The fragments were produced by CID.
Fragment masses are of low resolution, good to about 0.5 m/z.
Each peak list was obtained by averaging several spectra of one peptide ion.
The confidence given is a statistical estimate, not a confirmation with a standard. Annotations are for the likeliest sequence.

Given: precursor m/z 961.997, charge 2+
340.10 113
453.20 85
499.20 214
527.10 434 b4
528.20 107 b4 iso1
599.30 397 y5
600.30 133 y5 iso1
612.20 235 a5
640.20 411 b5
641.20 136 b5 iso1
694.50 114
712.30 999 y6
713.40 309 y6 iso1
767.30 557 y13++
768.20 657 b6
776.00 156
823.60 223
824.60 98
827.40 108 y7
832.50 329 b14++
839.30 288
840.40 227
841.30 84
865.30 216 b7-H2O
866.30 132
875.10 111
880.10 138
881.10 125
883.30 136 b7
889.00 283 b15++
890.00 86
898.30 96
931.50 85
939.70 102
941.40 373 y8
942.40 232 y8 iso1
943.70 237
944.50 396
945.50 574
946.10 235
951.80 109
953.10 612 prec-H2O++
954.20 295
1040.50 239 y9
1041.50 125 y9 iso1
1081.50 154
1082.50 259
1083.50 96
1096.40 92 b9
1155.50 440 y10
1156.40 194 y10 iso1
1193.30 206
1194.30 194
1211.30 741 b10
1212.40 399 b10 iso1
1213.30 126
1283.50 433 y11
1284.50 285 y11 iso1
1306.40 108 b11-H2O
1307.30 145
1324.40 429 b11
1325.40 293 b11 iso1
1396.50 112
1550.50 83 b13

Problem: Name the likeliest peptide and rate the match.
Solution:
#1 E[-18.0106]YDHIKDVNDLPELLK 0.99

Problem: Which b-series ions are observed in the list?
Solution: b4, b5, b6, b7, b9, b10, b11, b13, b14 and b15.